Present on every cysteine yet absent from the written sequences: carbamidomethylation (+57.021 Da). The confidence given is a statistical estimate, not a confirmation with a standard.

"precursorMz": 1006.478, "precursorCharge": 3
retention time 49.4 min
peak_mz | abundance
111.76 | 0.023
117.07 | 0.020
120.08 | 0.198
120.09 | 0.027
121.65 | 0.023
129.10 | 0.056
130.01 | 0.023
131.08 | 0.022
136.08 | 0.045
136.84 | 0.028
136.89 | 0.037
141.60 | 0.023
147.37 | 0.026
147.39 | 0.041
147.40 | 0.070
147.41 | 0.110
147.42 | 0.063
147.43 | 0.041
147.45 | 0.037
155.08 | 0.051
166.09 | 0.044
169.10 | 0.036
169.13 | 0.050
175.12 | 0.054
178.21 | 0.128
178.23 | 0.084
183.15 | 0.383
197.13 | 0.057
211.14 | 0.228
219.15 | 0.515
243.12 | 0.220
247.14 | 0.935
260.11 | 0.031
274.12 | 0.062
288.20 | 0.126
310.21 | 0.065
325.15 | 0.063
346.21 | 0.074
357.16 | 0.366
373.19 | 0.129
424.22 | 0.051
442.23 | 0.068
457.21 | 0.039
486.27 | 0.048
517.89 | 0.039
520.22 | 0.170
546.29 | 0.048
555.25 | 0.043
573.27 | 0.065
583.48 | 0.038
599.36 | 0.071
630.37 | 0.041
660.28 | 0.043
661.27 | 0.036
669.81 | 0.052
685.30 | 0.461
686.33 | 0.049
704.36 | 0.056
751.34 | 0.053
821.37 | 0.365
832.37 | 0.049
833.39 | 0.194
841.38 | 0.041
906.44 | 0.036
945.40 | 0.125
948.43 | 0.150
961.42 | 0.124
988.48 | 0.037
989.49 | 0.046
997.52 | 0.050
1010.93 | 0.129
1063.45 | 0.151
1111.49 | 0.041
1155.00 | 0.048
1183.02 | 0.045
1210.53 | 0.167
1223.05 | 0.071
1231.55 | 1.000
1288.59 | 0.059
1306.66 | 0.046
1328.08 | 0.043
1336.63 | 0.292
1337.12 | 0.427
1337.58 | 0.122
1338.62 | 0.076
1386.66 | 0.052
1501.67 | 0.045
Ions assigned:
ion	m/z
y1	175.12
y2	288.20
y4	546.29
y6	704.36
y7	833.39
y8	948.43
y9	1063.45
y10	1210.53
y11	1338.62
y11^2	669.81
y12	1501.67
y12^2	751.34
y15^2	945.40
y16^2	1010.93
y20^2	1183.02
y21^2	1231.55
y23^2	1336.63
b2	247.14
b3	346.21
y21-NH3^2	1223.05
y23-NH3^2	1328.08
a2	219.15
int. PG	155.08
int. VP-CO	169.13
int. PL-CO	183.15
int. VP	197.13
int. PL	211.14
int. LC	274.12
int. VPL	310.21
int. PGSTV	442.23
int. PGSTVM	573.27
immonium F	120.08
immonium Y	136.08
y23^2 M+1	1337.12
Possible identities:
* VFVPLPGSTVMLCDYKFDDESAEEIR (near certain)
Modified residues: only the fixed ones
Monoisotopic mass: 3016.4198 Da
Intensity explained: 60%
Backbone bonds with an ion: 16 of 25
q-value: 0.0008
Neutral mass: 3016.412 Da

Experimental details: Sample conditions: run type: standard; material: synthetic tryptic peptide pool. Recorded with HCD fragmentation (instrument: Orbitrap Fusion ETD). The sample consists of synthetic peptides.